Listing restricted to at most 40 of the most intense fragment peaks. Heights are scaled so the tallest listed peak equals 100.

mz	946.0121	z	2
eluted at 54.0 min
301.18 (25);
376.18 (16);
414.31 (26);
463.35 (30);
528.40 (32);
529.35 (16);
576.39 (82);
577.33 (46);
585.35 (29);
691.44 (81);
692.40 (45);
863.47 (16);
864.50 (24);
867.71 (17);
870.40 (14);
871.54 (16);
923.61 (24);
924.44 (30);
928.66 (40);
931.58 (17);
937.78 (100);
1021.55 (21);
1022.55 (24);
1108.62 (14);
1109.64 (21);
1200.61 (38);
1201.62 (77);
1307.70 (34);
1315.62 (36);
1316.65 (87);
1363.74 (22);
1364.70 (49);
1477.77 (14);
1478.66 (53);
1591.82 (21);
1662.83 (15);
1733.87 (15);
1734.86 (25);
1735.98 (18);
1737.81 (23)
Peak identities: 376.18 = y1 +K(+229.16), 463.35 = y2 +S, 576.39 = y3 +I, 691.44 = y4 +D, 863.47 = y6 +GD, 1021.55 = y8 +AS, 1108.62 = y9 +S, 1363.74 = y12 +GPT, 1477.77 = y13 +N, 301.18 = b1 +(+229.16)-A, 414.31 = b2 +I, 528.40 = b3 +N, 585.35 = b4 +G, 870.40 = b7 +PTS, 1200.61 = b11, 1315.62 = b12 +D, 923.61 = b8-H2O, 692.40 = y4 iso1
ID: (+229.16)-AINGPTSASGDDISK(+229.16)
Confidence in the match: 99%
Competing matches: -
Elemental formula: C74[13C]8H137N19[15N]2O29; Calculated mass: 1890.0100 Da; Intensity explained: 42%; Bond coverage: 11 of 14; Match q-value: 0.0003; From protein: RNA-binding protein FXR1 (FXR1, P51114); Location: 579-593; Species: Homo sapiens; Measured neutral mass: 1890.010 Da

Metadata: Sample from Homo sapiens. Experimental condition: fraction: 18. The peptides result from digestion with trypsin. Fragmentation: CID; instrument: Orbitrap Fusion Lumos. Expect fragment mass errors of up to 0.5 m/z.